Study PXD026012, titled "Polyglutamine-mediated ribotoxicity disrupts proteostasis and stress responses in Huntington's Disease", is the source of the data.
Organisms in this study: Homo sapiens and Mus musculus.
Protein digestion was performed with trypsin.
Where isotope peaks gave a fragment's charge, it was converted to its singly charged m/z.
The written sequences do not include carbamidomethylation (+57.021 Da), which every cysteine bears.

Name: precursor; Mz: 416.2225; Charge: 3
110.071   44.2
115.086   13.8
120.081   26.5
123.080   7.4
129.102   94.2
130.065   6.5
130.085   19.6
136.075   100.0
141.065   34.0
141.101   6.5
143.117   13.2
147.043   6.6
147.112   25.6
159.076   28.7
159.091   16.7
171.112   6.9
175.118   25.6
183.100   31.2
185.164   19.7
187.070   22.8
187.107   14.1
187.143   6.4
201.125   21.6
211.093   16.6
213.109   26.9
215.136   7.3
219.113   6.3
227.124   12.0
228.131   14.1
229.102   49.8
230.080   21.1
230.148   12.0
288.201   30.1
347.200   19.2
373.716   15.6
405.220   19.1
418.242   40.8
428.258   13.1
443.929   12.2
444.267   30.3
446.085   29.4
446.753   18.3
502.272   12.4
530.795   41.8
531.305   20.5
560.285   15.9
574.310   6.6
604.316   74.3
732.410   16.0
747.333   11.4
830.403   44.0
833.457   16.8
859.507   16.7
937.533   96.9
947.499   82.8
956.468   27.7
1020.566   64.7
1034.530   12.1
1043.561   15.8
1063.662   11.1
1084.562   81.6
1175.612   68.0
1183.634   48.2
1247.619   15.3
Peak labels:
a2 159.076
Imm-W 159.091
y1 175.118
b2 187.070
y3 347.200
y4 418.242
y9++ 530.795
y5 604.316
y6 732.410
y7 833.457
y8 947.499
y9-NH3 1043.561
y10 1175.612
Putative peptide: ADINTKWAATR [confident]
Modifications: none; Monoisotopic mass: 1245.6466 Da; Bond coverage: 9 of 10; Stretches of unproven order: A9-T10